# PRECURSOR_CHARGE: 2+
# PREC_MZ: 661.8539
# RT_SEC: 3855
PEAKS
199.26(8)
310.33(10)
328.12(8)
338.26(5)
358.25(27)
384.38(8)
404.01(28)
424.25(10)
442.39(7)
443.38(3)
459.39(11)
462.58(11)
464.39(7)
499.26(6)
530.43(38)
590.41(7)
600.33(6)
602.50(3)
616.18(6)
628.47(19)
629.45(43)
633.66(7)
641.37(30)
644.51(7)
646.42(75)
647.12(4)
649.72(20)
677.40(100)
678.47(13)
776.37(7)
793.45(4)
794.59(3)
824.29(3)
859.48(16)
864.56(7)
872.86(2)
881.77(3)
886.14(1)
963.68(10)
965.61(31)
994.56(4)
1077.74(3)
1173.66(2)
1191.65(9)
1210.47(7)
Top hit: LNTLGFFATPEL [firm, 99%]
Modified residues: none; Molecular formula: C63H95N13O18; Calculated mass: 1321.6918 Da; Precursor mass error: +1.1 ppm; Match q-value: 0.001; Protein: Carboxylic ester hydrolase (ACA1_183640, L8H9L6); Organism: Acanthamoeba castellanii; Specificity: one end was not made by the enzyme; Residues the ladder does not order: L1-T3, P10-E11
Annotated peaks:
- 358.25: y3
- 424.25: b4-H2O
- 442.39: b4
- 443.38: b4 isotope
- 459.39: y4
- 499.26: b5
- 530.43: y5
- 628.47: b6-H2O
- 629.45: b6-NH3
- 646.42: b6
- 677.40: y6
- 678.47: y6 isotope
- 776.37: b7-NH3
- 793.45: b7
- 864.56: b8
- 965.61: b9
- 994.56: y9
- 1077.74: y10-H2O
- 1173.66: b11-H2O
- 1191.65: b11

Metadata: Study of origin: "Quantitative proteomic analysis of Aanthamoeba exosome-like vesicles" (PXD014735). Species sampled: Acanthamoeba castellanii. The sample: strain: ATCC 30010; material: extracellular vesicles from culture supernatant; medium: PYG medium (proteose peptone yeast extract glucose); extract: exosome-like vesicle protein, trypsin digest, desalted. The digesting enzyme was trypsin. Instrument: LTQ Orbitrap; fragmentation: CID. Fragments were measured at unit resolution, so match them within 0.5 m/z.